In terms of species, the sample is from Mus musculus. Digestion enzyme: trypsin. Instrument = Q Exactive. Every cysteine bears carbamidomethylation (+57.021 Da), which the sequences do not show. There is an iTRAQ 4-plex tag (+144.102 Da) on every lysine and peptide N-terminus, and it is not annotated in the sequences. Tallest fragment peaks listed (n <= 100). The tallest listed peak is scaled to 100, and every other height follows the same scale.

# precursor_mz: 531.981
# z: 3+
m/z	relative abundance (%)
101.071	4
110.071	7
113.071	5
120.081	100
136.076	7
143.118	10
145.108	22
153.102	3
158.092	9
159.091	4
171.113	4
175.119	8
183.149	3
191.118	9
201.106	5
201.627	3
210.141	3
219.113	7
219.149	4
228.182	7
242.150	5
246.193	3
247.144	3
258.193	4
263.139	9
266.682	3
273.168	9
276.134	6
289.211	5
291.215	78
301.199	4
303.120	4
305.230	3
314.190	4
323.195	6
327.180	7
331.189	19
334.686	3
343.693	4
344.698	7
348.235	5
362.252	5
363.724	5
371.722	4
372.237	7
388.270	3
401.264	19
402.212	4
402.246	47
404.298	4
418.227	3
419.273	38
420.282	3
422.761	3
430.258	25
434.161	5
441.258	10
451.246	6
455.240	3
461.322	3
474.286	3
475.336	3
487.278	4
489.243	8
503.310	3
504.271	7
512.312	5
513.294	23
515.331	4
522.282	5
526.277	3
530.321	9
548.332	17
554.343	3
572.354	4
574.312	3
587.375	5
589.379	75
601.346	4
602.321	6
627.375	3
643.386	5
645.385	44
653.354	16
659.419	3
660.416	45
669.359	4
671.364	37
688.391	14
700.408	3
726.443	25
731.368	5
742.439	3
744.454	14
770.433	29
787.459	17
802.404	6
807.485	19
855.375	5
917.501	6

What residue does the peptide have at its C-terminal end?
Lysine [K].

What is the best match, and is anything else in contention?
WVTR[+0.9840]VFAGLQK (90%)

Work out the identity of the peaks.
101.071 = Q immonium, 120.081 = F immonium, 143.118 = internal GL-CO, 145.108 = cleaved tag, 159.091 = W immonium, 171.113 = internal GL, 191.118 = internal FA-CO, 201.627 = y2-NH3(2+), 210.141 = y2(2+), 219.113 = internal FA, 219.149 = internal VF-CO, 242.150 = internal LQ, 247.144 = internal VF, 266.682 = y3(2+), 276.134 = internal FAG, 291.215 = y1, 331.189 = b1, 344.698 = b4(2+), 401.264 = y2-H2O, 402.246 = y2-NH3, 419.273 = y2, 430.258 = b2, 503.310 = a3, 513.294 = b3-H2O, 515.331 = y3-NH3, 572.354 = y4-NH3, 589.379 = y4, 643.386 = y5-NH3, 660.416 = y5, 671.364 = b4-NH3, 688.391 = b4, 770.433 = b5-NH3, 787.459 = b5, 807.485 = y6, 917.501 = b6-NH3

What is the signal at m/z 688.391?
m/z 688.391 represents b4, namely the first 4 residues (WVTR), charge 1+.

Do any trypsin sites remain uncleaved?
None present.

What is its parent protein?
Flavin-containing monooxygenase (Gm4846, B2RWH8), residues 387 to 397.

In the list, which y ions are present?
y1, y2, y3, y4, y5 and y6.